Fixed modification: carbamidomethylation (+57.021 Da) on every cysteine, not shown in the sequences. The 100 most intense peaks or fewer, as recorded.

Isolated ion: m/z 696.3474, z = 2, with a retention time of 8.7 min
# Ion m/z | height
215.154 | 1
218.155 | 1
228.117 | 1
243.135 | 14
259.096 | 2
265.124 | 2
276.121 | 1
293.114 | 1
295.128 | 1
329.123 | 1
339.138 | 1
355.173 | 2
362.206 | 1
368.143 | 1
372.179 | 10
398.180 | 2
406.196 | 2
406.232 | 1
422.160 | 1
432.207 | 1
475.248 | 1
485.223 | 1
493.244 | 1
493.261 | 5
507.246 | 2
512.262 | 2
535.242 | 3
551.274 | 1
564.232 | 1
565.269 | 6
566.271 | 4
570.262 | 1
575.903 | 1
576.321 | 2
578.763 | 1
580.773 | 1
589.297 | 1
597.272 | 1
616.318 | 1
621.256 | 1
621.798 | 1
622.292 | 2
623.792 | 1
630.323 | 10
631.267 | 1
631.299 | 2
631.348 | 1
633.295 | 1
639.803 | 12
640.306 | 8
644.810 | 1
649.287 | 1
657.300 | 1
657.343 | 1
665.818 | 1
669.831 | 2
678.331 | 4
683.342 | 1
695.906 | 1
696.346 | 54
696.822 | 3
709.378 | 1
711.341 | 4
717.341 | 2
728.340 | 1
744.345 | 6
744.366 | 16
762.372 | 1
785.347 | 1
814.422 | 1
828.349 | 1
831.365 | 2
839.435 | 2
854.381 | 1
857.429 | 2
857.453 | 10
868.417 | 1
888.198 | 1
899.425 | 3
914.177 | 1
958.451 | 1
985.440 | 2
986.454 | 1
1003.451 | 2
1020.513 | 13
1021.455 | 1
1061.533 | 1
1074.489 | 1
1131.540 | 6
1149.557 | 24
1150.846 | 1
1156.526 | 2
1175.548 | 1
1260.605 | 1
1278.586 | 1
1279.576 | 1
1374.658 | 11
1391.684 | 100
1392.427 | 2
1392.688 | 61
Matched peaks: b2 at 243.135 | internal EE at 259.096 | internal SST at 276.121 | internal EY at 293.114 | b3 at 372.179 | internal EYL at 406.196 | y4 at 406.232 | internal EEY at 422.160 | y5-H2O at 475.248 | b8-NH3++ at 485.223 | y5 at 493.261 | a4 at 507.246 | b4 at 535.242 | b10-H2O++ at 578.763 | y6 at 630.323 | y11++ at 639.803 | y11++ 13C at 640.306 | precursor++ at 696.346 | y7 at 744.366 | b6 at 762.372 | y8-H2O at 839.435 | y8 at 857.453 | b7 at 899.425 | y9 at 1020.513 | y10-H2O at 1131.540 | y10 at 1149.557 | b10-H2O at 1156.526 | precursor at 1391.684 | precursor 13C at 1392.688
Possible sequences:
#1 IEEYLNHSSTAK: 0.99
Mods: none
Elemental formula: C60H94N16O22
Theoretical neutral mass: 1390.6729 Da
Precursor error: +5.3 ppm
Share of listed intensity explained: 76%
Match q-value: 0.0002
Residues the ladder does not order: S9-K12

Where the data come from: Digestion protease: trypsin. The spectra were recorded on timsTOF Pro.